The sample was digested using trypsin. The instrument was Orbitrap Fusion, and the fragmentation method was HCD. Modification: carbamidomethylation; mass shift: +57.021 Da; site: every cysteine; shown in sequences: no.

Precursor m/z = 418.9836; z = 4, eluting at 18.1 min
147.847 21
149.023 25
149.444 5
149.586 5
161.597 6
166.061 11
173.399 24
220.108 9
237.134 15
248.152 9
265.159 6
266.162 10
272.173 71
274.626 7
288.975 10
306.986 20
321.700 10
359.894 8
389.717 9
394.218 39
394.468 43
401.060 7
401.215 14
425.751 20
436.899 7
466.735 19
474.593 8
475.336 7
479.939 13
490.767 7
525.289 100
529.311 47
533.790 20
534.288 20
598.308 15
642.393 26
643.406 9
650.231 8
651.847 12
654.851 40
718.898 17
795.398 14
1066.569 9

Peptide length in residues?
14 amino acid residues.

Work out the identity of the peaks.
272.173: y2
401.215: y3
529.311: y4
265.159: y4^2
642.393: y5
321.700: y5^2
425.751: y7^2
1066.569: y9
533.790: y9^2
598.308: y10^2
654.851: y11^2
436.899: y11^3
718.898: y12^2
525.289: y13^3
394.218: y13^4
237.134: b2
266.162: int HK
394.468: y13^4+i
534.288: y9^2+i

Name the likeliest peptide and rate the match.
1. VHKLESEAHLKEPR (prob. 99%)